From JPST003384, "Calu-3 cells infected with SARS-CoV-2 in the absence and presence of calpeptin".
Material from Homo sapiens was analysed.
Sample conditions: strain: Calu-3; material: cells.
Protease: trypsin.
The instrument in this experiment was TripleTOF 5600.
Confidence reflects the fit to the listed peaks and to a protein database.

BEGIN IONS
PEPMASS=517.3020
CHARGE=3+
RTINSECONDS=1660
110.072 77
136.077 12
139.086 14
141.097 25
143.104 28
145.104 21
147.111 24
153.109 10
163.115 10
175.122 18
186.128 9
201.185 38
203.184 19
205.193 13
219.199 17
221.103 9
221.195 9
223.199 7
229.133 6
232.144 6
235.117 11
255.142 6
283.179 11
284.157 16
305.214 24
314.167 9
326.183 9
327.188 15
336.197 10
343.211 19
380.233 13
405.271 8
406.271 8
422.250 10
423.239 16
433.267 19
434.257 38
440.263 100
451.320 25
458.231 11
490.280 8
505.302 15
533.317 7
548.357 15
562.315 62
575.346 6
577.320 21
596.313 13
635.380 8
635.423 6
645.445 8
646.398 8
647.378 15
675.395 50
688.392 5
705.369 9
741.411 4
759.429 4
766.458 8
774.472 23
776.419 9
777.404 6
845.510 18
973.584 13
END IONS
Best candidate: [iTRAQ8plex]-EAGLVAQHPPAR - strong
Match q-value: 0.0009 | Species: Homo sapiens | Precursor neutral mass: 1548.884 Da | Residues whose order the peaks leave open: P10-A11
Labelled peaks:
  175.122 y1
  343.211 y3
  440.263 y4
  577.320 y5
  705.369 y6
  776.419 y7
  434.257 b1
  505.302 b2
  562.315 b3
  675.395 b4
  774.472 b5
  845.510 b6
  688.392 b11 2+
  229.133 y2-NH3
  326.183 y3-NH3
  422.250 y4-H2O
  423.239 y4-NH3
  110.072 imm. H
  305.214 tag ion